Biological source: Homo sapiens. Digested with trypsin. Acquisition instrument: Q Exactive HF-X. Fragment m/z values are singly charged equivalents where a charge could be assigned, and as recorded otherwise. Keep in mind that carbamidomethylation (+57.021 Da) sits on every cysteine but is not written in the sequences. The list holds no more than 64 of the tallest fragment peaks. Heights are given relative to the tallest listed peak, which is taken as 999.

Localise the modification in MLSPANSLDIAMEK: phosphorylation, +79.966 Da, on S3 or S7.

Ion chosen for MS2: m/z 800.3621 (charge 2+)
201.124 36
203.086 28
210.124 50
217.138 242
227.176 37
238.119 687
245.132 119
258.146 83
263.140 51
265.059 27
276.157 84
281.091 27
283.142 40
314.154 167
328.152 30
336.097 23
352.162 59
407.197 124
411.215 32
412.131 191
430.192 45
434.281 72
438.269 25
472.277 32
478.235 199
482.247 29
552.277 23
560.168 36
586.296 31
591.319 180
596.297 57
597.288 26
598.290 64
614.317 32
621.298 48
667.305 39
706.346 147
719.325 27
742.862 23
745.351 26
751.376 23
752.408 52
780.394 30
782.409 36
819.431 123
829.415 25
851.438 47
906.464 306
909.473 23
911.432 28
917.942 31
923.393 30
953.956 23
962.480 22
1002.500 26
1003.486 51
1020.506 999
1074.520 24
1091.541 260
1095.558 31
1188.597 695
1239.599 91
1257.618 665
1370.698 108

The site that agrees with y8 at 906.464, y9 at 1020.506 and y11 at 1188.597 is S3 and not S7. The modification resides on S3; written in full, MLS(+79.97)PANSLDIAMEK.

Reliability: 99%
Explained peaks:
SL internal	201.12
AM internal	203.09
a2	217.14
b2	245.13
y2-H2O	258.15
S(+79.97)P internal	265.06
y2	276.16
LS(+79.97) internal	281.09
PAN internal	283.14
b3-H3PO4	314.15
S(+79.97)PA internal	336.10
y3	407.20
b3	412.13
NSLD internal	430.19
y4	478.24
b5-H3PO4	482.25
y5	591.32
y6	706.35
prec-H3PO4++	751.38
y7	819.43
y8	906.46
b9-H3PO4	911.43
y9-H2O	1002.50
y9-NH3	1003.49
y9	1020.51
y10-NH3	1074.52
y10	1091.54
b11-H3PO4	1095.56
y11	1188.60
y12-H3PO4	1257.62
y13-H3PO4	1370.70